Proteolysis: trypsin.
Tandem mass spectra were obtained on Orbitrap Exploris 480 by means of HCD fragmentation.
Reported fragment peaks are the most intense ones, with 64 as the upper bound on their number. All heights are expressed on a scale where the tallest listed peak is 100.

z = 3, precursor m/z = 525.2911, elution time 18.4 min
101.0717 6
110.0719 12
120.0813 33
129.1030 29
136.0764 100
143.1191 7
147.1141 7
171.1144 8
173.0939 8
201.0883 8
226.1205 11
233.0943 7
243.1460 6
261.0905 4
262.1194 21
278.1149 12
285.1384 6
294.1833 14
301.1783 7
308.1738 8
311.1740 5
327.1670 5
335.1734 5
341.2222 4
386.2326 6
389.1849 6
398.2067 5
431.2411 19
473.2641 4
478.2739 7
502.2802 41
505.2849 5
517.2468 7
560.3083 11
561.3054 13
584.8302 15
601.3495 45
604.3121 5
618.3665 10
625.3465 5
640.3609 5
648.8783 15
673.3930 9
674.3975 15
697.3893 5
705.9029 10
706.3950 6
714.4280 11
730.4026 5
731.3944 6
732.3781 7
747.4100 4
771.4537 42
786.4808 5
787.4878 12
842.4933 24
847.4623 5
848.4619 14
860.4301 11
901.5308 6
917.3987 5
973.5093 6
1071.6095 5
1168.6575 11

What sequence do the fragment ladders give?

Precursor record: m/z 525.2911 | charge 3+ | neutral mass 1572.851 Da.

y ions: C-terminus first, starting mass water plus a proton (19.018):
y1 147.1141: +128.0963 = K
y2 294.1833: +147.0692 = F
y3 431.2411: +137.0578 = H
y4 502.2802: +71.0391 = A
y5 601.3495: +99.0693 = V
y6 714.4280: +113.0785 = L/I
y7 771.4537: +57.0257 = G
y8 842.4933: +71.0396 = A
y10 1071.6095: +229.1162 = a mass that would fit Q + T
y11 1168.6575: +97.0480 = P
Interval from the last y ion to the full peptide (MH+): 405.20 = a gap of unknown composition

From a start of one proton (1.007), the b ions read from the N-terminal end:
b2 278.1149: +277.1076 = a mass that would fit N + Y
b(n) 604.3121: +326.1972 = a gap of unknown composition
b(n) 732.3781: +128.0660 = Q
b(n) 860.4301: +128.0520 = a mass that would fit Q, or A + G
b(n) 973.5093: +113.0792 = L/I

Across the two ladders, b 278.1149 to the complement of y 1168.6575: 128.09 = K
Across the two ladders, b 604.3121 to the complement of y 1071.6095: 101.06 = T

Sequence with mass gaps: <277.1076>KPTQAGLVAHFK. I and L are not distinguished.

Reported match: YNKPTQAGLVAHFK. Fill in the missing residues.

YN accounts for the 277.1076 gap (calc. 277.106).
Calculated mass 1572.841 Da; observed 1572.851 Da.

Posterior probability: 99%
Ion assignments: {"imm. Y": 136.0764, "y5": 601.3495, "y7": 771.4537, "y4": 502.2802, "imm. F": 120.0813, "y1-H2O": 129.1030, "y8": 842.4933, "y3": 431.2411, "y11^2+": 584.8302, "y12^2+": 648.8783, "y2": 294.1833, "b2": 278.1149, "imm. H": 110.0719, "y11": 1168.6575, "y6": 714.4280, "b8": 860.4301, "y13^2+": 705.9029, "internal VAH": 308.1738, "internal GL": 171.1144, "b6": 732.3781, "internal GL-CO": 143.1191, "y5^2+": 301.1783, "y1": 147.1141, "imm. Q": 101.0717, "b3-NH3": 389.1849, "y7^2+": 386.2326, "internal NK": 243.1460, "b9": 973.5093, "internal HF": 285.1384, "y12-NH3^2+": 640.3609, "y10": 1071.6095, "b5": 604.3121, "y13-NH3^2+": 697.3893, "internal PTQA": 398.2067, "internal PTQ": 327.1670, "b2-NH3": 261.0905, "internal AGLV": 341.2222}